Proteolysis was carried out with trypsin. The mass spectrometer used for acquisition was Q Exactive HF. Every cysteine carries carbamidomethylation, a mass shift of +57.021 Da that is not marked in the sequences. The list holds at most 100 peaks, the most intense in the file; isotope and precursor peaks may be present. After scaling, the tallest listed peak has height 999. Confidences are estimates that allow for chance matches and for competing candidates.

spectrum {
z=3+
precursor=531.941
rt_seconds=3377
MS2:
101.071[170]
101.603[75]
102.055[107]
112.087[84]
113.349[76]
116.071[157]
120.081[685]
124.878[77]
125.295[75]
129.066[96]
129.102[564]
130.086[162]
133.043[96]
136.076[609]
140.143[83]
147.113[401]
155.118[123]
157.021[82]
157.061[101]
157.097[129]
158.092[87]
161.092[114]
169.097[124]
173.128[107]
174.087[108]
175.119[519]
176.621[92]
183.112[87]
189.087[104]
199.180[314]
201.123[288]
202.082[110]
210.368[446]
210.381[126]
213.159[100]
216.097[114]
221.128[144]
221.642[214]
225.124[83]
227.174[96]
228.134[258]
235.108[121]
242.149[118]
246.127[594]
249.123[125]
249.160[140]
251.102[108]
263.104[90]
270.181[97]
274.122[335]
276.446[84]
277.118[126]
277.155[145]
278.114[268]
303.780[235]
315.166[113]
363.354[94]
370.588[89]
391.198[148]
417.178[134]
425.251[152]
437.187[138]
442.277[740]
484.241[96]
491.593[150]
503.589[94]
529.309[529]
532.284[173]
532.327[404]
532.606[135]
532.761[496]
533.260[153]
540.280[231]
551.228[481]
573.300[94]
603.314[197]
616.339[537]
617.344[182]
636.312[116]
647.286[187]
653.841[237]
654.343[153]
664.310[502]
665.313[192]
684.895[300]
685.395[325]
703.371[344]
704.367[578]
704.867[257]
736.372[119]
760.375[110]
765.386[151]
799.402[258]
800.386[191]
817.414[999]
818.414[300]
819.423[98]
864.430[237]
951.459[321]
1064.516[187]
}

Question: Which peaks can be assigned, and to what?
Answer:
  112.087 Imm-R-NH3
  133.043 a(1)
  136.076 Imm-Y
  158.092 y(1)-NH3
  175.119 y(1)
  221.642 y(4)++
  246.127 a(2)
  274.122 b(2)
  315.166 internal LNS
  391.198 internal IYN
  425.251 y(4)-NH3
  437.187 b(3)
  442.277 y(4)
  529.309 y(5)
  551.228 b(4)
  616.339 y(6)
  617.344 y(6) isotope
  647.286 b(5)-NH3
  664.310 b(5)
  665.313 b(5) isotope
  703.371 y(7)
  760.375 b(6)-NH3
  799.402 y(8)-H2O
  800.386 y(8)-NH3
  817.414 y(8)
  818.414 y(8) isotope
  819.423 y(8) 2nd isotope

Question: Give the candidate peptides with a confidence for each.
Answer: CIYNLLNSSSPAVR, probability 99%